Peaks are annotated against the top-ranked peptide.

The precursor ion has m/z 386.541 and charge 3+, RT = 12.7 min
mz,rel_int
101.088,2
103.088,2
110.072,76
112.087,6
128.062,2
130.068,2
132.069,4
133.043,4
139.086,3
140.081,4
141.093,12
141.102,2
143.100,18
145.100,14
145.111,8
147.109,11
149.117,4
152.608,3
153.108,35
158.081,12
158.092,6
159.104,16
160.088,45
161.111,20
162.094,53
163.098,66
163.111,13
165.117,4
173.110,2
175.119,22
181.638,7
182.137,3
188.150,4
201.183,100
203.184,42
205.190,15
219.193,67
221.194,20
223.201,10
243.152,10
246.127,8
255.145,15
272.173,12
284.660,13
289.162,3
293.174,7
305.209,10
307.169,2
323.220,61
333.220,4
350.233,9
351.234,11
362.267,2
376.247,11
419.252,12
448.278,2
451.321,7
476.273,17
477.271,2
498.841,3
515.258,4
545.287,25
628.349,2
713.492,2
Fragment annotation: 110.072 [immonium H] | 112.087 [immonium R-NH3] | 133.043 [immonium C(cam)] | 158.092 [y1-NH3] | 175.119 [y1] | 255.145 [y2-NH3] | 272.173 [y2] | 305.209 [intact tag] | 307.169 [b3++] | 419.252 [b1] | 448.278 [a2] | 476.273 [b2] | 545.287 [y4]
Best hit: (itraq8)-NGHC(cam)IPR (95%)
Elemental formula: C41[13C]7H80N17[15N]O13S
Share of listed intensity explained: 21%
Cleavages seen: 5 of 6
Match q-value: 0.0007
Source protein: Basement membrane-specific heparan sulfate proteoglycan core protein (HSPG2, P98160)
Position in protein: 294-300
Species: Homo sapiens
Observed mass: 1156.601 Da
Order not shown by the fragments: C4-I5

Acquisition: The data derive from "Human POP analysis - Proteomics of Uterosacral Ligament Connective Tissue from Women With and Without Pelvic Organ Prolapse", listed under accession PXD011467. Organism(s): Homo sapiens. The sample: material: uterosacral ligament connective tissue. Proteolysis was carried out with trypsin. Instrument of acquisition: Q Exactive.